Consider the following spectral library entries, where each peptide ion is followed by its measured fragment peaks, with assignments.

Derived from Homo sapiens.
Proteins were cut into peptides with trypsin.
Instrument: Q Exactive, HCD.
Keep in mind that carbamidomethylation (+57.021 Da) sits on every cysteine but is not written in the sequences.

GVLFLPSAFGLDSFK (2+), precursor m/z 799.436
102.055(2); 118.718(2); 118.726(6); 118.837(2); 120.081(32) <imm(F)>; 129.102(27) <a2>
130.086(3) <y1-NH3>; 136.076(11); 147.112(9) <y1>; 157.097(17) <b2>; 159.091(2); 167.082(2) <internal-PS-H2O>
171.113(2) <internal-GL>; 173.128(5); 183.149(2); 185.091(6) <internal-PS>; 197.164(2); 215.121(2)
225.159(28); 233.165(32) <internal-LF-CO>; 238.117(2) <internal-PSA-H2O>; 242.186(2) <a3>; 256.129(5) <internal-PSA>; 259.144(7)
261.159(34) <internal-LF>; 270.181(86) <b3>; 273.160(6); 287.211(2); 294.182(3) <y2>; 304.165(6)
315.207(7); 318.181(13) <internal-FGL>; 338.244(14); 355.269(5); 372.228(17); 375.201(6)
381.213(10) <y3>; 383.264(5); 389.253(30) <a4>; 403.196(4) <internal-PSAF>; 403.271(2); 417.249(28) <b4>
428.289(2); 431.264(8); 457.316(5); 485.313(10); 496.239(10) <y4>; 502.337(12) <a5>
530.333(3) <b5>; 534.773(13) <y10^2>; 545.306(2); 573.301(5) <internal-PSAFGL>; 609.324(4) <y5>; 666.343(17) <y6>
670.305(2); 688.331(13); 813.412(16) <y7>; 884.449(12) <y8>; 971.489(12) <y9>; 1050.520(7) <y10-H2O>
1068.535(100) <y10>; 1068.769(3); 1181.609(7) <y11>; 1328.674(6) <y12>
Estimated confidence: very high, 99%